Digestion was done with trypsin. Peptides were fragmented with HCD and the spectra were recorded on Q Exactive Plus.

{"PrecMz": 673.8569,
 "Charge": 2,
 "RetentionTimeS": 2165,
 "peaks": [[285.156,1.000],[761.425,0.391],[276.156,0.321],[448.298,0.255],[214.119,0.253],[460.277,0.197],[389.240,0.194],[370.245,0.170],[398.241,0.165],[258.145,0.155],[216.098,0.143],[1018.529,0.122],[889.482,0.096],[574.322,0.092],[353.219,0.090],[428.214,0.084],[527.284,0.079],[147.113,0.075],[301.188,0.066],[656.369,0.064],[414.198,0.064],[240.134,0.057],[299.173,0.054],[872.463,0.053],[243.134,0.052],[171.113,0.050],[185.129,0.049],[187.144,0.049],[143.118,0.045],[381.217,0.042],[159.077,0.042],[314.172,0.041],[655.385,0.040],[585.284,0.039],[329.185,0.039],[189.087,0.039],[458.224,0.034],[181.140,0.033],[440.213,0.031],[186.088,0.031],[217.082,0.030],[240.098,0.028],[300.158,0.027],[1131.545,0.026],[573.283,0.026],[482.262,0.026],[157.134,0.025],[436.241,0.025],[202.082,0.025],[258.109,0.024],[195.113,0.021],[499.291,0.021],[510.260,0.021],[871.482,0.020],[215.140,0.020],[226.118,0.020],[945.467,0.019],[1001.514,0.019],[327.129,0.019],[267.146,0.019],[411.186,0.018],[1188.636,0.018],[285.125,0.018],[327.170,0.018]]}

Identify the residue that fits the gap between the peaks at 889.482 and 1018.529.
The spacing of 129.047 matches glutamate (E), whose residue mass is 129.043.

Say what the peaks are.
y1 at 181.140; y4 at 448.298; y7 at 761.425; y7(2+) at 381.217; y8 at 889.482; y9 at 1018.529; y11 at 1188.636; b2 at 159.077; b3 at 216.098; b4 at 329.185; b5 at 458.224; y8-18 at 871.482; y8-17 at 872.463; y8-18(2+) at 436.241; b5-18 at 440.213; a4 at 301.188; internal GLE at 300.158; internal QPT at 327.170; internal PTDP at 411.186; internal GLEQ at 428.214; internal PTDPV at 510.260

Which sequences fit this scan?
SAGLEQPTDPVAR(+6)
Posterior probability: 99%

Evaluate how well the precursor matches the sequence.
Referenced to the computed m/z of 673.8539, the error is +4.4 ppm.

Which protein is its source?
Transforming acidic coiled-coil-containing protein 1 (TACC1, O75410), residues 361 to 373.

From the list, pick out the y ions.
y1, y4, y7, y8, y9 and y11.